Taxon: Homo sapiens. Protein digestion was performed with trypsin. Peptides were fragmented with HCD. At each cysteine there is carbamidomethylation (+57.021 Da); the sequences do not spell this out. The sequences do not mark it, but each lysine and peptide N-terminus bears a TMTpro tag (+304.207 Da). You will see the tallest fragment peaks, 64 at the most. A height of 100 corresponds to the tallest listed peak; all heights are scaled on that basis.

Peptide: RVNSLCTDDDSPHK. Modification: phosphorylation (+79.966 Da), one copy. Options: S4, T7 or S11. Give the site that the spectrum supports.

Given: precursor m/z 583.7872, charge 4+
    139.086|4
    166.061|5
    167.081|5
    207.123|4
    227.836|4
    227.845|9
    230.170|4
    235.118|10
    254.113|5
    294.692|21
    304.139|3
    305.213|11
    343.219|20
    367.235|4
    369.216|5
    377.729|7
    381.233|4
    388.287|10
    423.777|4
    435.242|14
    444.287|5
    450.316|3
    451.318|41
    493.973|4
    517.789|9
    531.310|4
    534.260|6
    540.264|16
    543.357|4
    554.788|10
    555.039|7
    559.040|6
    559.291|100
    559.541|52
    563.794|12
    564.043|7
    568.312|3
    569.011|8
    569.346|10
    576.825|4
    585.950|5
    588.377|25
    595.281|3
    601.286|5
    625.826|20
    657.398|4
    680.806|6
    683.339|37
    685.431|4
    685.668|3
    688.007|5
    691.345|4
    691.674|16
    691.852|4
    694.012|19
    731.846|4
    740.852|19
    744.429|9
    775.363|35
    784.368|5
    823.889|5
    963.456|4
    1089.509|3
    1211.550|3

The assignment to S11 agrees with b8++ at 625.826, b9++ at 683.339 and b10++ at 740.852, while the assignment to T7 does not. When tested against b8++ at 625.826, b9++ at 683.339 and b10++ at 740.852, the placement at S11 holds and the placement at S4 does not. The site is S11: RVNSLCTDDDS(+79.97)PHK.

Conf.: 99%
Marked peaks: 559.291 precursor-H3PO4++++, 559.541 precursor-H3PO4++++ isotope, 451.318 y1, 683.339 b9++, 775.363 b11-H3PO4++, 588.377 y2, 294.692 y2++, 343.219 y3++, 625.826 b8++, 740.852 b10++, 435.242 y5-H3PO4++, 305.213 whole tag, 235.118 int. PH, 744.429 b4-NH3, 517.789 b6++, 377.729 y4-H3PO4++, 680.806 y9-H3PO4++, 823.889 b12-H3PO4++, 207.123 int. PH-CO, 657.398 b3-NH3, 543.357 b2-NH3, 685.431 y3, 381.233 b4++, 731.846 b10-H2O++, 568.312 b7++